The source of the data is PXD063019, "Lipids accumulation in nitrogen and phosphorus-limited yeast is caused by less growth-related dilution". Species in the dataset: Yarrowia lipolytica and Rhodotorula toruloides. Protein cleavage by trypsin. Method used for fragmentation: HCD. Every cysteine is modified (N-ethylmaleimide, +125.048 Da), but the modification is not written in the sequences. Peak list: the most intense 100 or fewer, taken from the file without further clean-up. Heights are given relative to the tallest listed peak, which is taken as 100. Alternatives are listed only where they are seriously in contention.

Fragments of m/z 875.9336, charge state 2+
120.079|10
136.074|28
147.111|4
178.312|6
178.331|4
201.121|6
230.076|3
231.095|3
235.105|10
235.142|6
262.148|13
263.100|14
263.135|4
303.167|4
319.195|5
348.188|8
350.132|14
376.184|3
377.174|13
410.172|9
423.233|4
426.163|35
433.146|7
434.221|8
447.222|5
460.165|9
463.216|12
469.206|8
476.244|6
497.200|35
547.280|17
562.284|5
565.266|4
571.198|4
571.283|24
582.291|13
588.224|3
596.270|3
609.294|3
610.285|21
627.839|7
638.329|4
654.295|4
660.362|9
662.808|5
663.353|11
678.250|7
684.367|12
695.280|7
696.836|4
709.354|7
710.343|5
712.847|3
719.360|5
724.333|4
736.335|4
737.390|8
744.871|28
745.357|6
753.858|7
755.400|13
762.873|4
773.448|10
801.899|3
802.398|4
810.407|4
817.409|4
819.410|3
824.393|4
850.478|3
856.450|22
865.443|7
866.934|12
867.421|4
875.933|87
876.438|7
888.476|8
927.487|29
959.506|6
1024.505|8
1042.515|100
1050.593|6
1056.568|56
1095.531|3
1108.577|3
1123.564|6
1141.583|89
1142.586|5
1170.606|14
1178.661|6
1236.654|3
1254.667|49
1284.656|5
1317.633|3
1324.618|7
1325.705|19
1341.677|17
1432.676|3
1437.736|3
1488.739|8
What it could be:
  FDYALVDATALHDTAK | very high
Modifications: none; Molecular formula: C79H119N19O26; Precursor mass error: -2.7 ppm; Explained intensity: 66%; Bond coverage: 14 of 15; Observed mass: 1749.853 Da; Residues the ladder does not order: T14-A15
Fragment assignments:
ion	m/z
y1	147.111
y3	319.195
y4	434.221
y5	571.283
y6	684.367
y7	755.400
y8	856.450
y9	927.487
y10	1042.515
y11	1141.583
y12	1254.667
y12++	627.839
y13	1325.705
y13++	663.353
y15++	802.398
b2	263.100
b3	426.163
b4	497.200
b5	610.285
b6	709.354
b7	824.393
b12	1317.633
b13	1432.676
y2-NH3	201.121
y7-H2O	737.390
y10-H2O	1024.505
y11-H2O	1123.564
y11-H2O++	562.284
y12-H2O	1236.654
a2	235.105
a4	469.206
a5	582.291
prec-H2O++	866.934
prec-NH3++	867.421
prec++	875.933
int. YAL	348.188
int. DYA	350.132
int. TALH	423.233
int. DYAL	463.216
Imm-F	120.079
Imm-Y	136.074
prec++ isotope	876.438
y11 isotope	1142.586